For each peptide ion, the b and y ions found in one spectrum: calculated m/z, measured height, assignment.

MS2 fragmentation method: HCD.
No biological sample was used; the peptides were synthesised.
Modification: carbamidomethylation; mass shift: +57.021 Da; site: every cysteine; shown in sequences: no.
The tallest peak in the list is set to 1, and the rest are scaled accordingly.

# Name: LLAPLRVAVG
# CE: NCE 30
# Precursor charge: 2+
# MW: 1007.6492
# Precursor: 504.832
175.108=0.09 <y2>, 227.175=0.95 <b2>, 298.213=0.16 <b3>
356.229=0.42 <y7^2>, 382.263=0.01 <b7^2>, 391.748=0.11 <y8^2>
417.782=0.02 <b8^2>, 501.314=0.03 <y5>, 614.398=0.07 <y6>
711.451=0.98 <y7>, 763.519=0.02 <b7>, 782.488=1.00 <y8>
834.556=0.09 <b8>, 895.572=0.12 <y9>
END

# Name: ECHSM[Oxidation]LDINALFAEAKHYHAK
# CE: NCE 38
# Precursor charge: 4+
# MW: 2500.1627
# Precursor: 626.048
147.113=1.00 <y1>, 218.150=0.59 <y2>, 219.115=0.35 <y5^3>
355.209=0.75 <y3>, 427.139=0.35 <b3>, 427.735=0.09 <y7^2>
445.163=0.15 <b7^2>, 514.171=0.15 <b4>, 518.272=0.50 <y4>
527.775=0.61 <y9^2>, 601.309=0.58 <y10^2>, 655.331=0.77 <y5>
657.851=0.27 <y11^2>, 661.207=0.36 <b5>, 693.370=0.12 <y12^2>
750.391=0.11 <y13^2>, 783.426=0.35 <y6>, 854.463=0.47 <y7>
889.318=0.89 <b7>, 983.506=0.53 <y8>, 1002.402=0.11 <b8>
1054.543=0.64 <y9>, 1201.611=0.33 <y10>
END

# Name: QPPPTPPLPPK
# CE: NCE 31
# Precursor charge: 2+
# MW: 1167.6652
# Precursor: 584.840
147.113=0.04 <y1>, 226.119=0.03 <b2>, 244.166=0.15 <y2>
324.708=0.03 <y6^2>, 341.218=0.78 <y3>, 423.758=0.09 <y8^2>
472.284=0.99 <y9^2>, 520.811=0.04 <y10^2>, 551.355=0.03 <y5>
648.408=0.46 <y6>, 749.456=0.07 <y7>, 846.508=0.34 <y8>
943.561=1.00 <y9>
END

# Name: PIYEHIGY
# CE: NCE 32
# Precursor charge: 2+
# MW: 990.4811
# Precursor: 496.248
182.081=0.62 <y1>, 211.144=0.50 <b2>, 239.103=0.31 <y2>
320.658=0.51 <b5^2>, 352.187=0.10 <y3>, 374.207=0.15 <b3>
377.200=0.11 <b6^2>, 405.711=0.11 <b7^2>, 489.246=0.59 <y4>
503.250=0.35 <b4>, 618.288=0.24 <y5>, 640.309=1.00 <b5>
753.393=0.07 <b6>, 781.352=0.84 <y6>, 894.436=0.45 <y7>
END

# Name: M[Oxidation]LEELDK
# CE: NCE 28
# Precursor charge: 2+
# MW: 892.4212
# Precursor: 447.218
147.113=0.33 <y1>, 261.127=0.23 <b2>, 262.140=0.39 <y2>
375.224=0.24 <y3>, 390.169=0.12 <b3>, 504.266=0.31 <y4>
519.212=0.06 <b4>, 632.296=0.02 <b5>, 633.309=1.00 <y5>
746.393=0.33 <y6>
END

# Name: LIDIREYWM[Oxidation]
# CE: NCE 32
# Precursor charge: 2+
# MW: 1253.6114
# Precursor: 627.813
166.053=0.32 <y1>, 227.175=0.14 <b2>, 342.202=0.10 <b3>
352.133=0.13 <y2>, 611.388=0.05 <b5>, 740.430=0.07 <b6>
800.340=0.11 <y5>, 903.493=0.22 <b7>, 913.424=0.21 <y6>
1028.451=1.00 <y7>, 1089.573=0.19 <b8>, 1141.535=0.12 <y8>
END

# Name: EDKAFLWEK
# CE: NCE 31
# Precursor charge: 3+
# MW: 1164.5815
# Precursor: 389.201
147.113=0.47 <y1>, 187.090=0.09 <b3^2>, 231.621=0.02 <y3^2>
276.155=0.42 <y2>, 288.163=0.05 <y4^2>, 373.172=0.02 <b3>
444.209=0.10 <b4>, 461.263=0.02 <y7^2>, 462.235=1.00 <y3>
575.319=0.27 <y4>, 591.277=0.09 <b5>, 722.387=0.03 <y5>
793.424=0.05 <y6>
END

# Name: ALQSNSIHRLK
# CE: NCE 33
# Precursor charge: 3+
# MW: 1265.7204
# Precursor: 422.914
147.113=0.10 <y1>, 185.128=0.27 <b2>, 260.197=0.09 <y2>
277.182=0.09 <y4^2>, 313.187=0.03 <b3>, 333.724=0.05 <y5^2>
377.240=0.14 <y6^2>, 416.298=0.36 <y3>, 434.262=0.12 <y7^2>
477.778=0.52 <y8^2>, 541.807=0.32 <y9^2>, 553.357=1.00 <y4>
598.349=0.08 <y10^2>, 666.441=0.26 <y5>, 753.473=0.32 <y6>
867.516=0.26 <y7>, 954.548=0.25 <y8>
END

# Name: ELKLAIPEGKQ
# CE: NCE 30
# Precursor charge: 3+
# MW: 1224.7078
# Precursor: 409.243
147.076=0.20 <y1>, 243.134=0.02 <b2>, 275.171=0.10 <y2>
279.648=1.00 <y5^2>, 332.193=0.29 <y3>, 371.229=0.04 <b3>
461.235=0.22 <y4>, 484.313=0.08 <b4>, 555.350=0.40 <b5>
558.288=0.75 <y5>, 668.434=0.07 <b6>
END

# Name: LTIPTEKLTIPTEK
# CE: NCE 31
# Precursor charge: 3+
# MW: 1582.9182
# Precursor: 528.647
147.113=0.05 <y1>, 215.139=0.22 <b2>, 237.632=0.02 <y4^2>
276.155=0.03 <y2>, 377.203=0.02 <y3>, 465.287=0.01 <y8^2>
474.256=0.28 <y4>, 529.808=0.02 <y9^2>, 580.332=0.07 <y10^2>
587.340=0.04 <y5>, 628.858=1.00 <y11^2>, 685.401=0.24 <y12^2>
688.388=0.08 <y6>, 735.924=0.06 <y13^2>, 783.461=0.06 <b7>
801.472=0.06 <y7>, 896.545=0.01 <b8>, 929.567=0.03 <y8>
1058.609=0.03 <y9>, 1159.657=0.02 <y10>, 1256.710=0.03 <y11>
END

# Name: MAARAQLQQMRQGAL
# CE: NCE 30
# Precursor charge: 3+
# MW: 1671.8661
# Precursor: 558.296
132.102=0.49 <y1>, 203.085=0.10 <b2>, 203.139=0.09 <y2>
315.163=0.17 <b6^2>, 371.705=0.06 <b7^2>, 430.223=0.04 <b4>
435.734=0.08 <b8^2>, 499.764=0.07 <b9^2>, 544.320=0.13 <y5>
629.319=0.34 <b6>, 643.334=0.10 <b11^2>, 675.361=0.27 <y6>
700.383=0.06 <y12^2>, 707.364=0.08 <b12^2>, 735.902=0.60 <y13^2>
742.403=0.22 <b7>, 771.420=1.00 <y14^2>, 803.419=0.41 <y7>
870.461=0.09 <b8>, 931.478=0.12 <y8>
END

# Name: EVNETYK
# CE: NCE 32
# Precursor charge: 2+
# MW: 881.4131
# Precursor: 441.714
147.113=1.00 <y1>, 229.118=0.05 <b2>, 310.176=0.44 <y2>
411.224=0.45 <y3>, 540.266=0.19 <y4>, 654.309=0.95 <y5>
736.315=0.32 <b6>, 753.378=0.06 <y6>
END